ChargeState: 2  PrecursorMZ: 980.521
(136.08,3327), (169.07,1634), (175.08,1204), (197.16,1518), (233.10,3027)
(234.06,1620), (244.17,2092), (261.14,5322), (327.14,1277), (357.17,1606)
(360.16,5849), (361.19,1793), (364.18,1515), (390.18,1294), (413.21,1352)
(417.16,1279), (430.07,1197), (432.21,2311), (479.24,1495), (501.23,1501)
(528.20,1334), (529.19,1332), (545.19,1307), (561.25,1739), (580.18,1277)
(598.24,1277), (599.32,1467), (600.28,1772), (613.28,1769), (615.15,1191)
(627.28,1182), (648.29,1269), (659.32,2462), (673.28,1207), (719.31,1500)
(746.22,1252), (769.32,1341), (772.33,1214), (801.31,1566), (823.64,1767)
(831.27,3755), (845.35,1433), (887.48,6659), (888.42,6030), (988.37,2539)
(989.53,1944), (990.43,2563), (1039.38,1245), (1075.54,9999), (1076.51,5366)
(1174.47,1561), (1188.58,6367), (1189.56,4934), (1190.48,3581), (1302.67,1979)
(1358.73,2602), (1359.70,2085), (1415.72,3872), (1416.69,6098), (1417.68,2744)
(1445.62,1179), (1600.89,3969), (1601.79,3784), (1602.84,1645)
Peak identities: y1 at 175.08; a2 at 233.10; b2 at 261.14; b3 at 360.16; b3 isotope at 361.19; b4 at 417.16; b5-NH3 at 528.20; b5 at 545.19; y4 at 561.25; y5 at 648.29; b7 at 659.32; y6 at 719.31; y8 at 887.48; y9 at 988.37; y9 isotope at 989.53; y10 at 1075.54; y10 isotope at 1076.51; y11 at 1188.58; y11 isotope at 1189.56; y13 at 1358.73; y13 isotope at 1359.70; y14 at 1415.72; y16 at 1600.89; y16 isotope at 1601.79
Best match: M(+15.99)LVGQGGILSTPAASC(+57.02)IIR
P(correct): 99%
Could also be: -
Mods: oxidation on M1 and carbamidomethylation on C16
Calculated mass: 1959.0282 Da
Explained intensity: 52%
Cleavages seen: 14 of 18
Protein: phosphoglucomutase (alpha-D-glucose-1,6-bisphosphate-dependent) (Tery_1084, Q116X2)
Residues: 82-100
Species: Trichodesmium erythraeum
Residues whose order the peaks leave open: M1-L2, P12-A13, C16-I18

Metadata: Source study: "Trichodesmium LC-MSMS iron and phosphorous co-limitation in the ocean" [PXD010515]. The sample was prepared from Trichodesmium erythraeum IMS101. Experimental condition: strain: IMS101. Cleaved with trypsin. What were the spectra measured on? Orbitrap Fusion. Fragments were measured at unit resolution, so match them within 0.5 m/z.